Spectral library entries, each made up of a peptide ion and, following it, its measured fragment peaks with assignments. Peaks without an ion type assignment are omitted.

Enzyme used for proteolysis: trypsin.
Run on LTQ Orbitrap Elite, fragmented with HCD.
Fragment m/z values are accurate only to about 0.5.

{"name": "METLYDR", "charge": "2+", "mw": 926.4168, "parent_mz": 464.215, "masses": [136.11,175.08,233.07,243.09,261.08,273.17,290.18,362.11,436.17,453.26,454.23,566.34,567.32,649.45,667.38,668.37,778.38,796.44,797.44], "heights": [5,25,49,3,28,3,8,8,5,36,8,29,6,3,100,27,15,37,20], "annotation": ["immonium Y","y1","a2","b2-H2O","b2","y2-NH3","y2","b3","y3-NH3","y3","y3 isotope","y4","y4 isotope","y5-H2O","y5","y5 isotope","y6-H2O","y6","y6 isotope"]}
ID confidence: very high, 99%

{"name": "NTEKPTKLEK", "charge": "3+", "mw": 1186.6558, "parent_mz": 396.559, "masses": [129.11,147.10,188.10,258.15,327.19,358.27,389.30,422.43,486.80,517.49,521.24,537.35,618.42,697.44,715.44,716.46], "heights": [100,25,7,10,14,25,13,20,10,7,40,17,9,7,47,16], "annotation": ["y1-H2O","y1","a2","y2-H2O","b3-H2O or b6-H2O^2","y6^2","y3","y7^2","y8^2","y4","b9^2","y9^2","y5","y6-H2O","y6","y6 isotope"]}
ID confidence: very high, 99%

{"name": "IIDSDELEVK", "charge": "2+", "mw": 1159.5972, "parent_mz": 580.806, "masses": [129.17,130.11,147.06,199.13,227.19,246.14,342.07,357.23,375.18,488.40,617.34,673.38,732.41,819.50,917.46,918.51,934.49,1047.55], "heights": [7,7,9,100,28,9,8,7,4,6,5,8,4,13,5,3,73,13], "annotation": ["y1-H2O","y1-NH3","y1","a2","b2","y2","b3","y3-H2O","y3","y4","y5","b6","y6","y7","y8-NH3","y8-NH3 isotope","y8","y9"]}
ID confidence: very high, 99%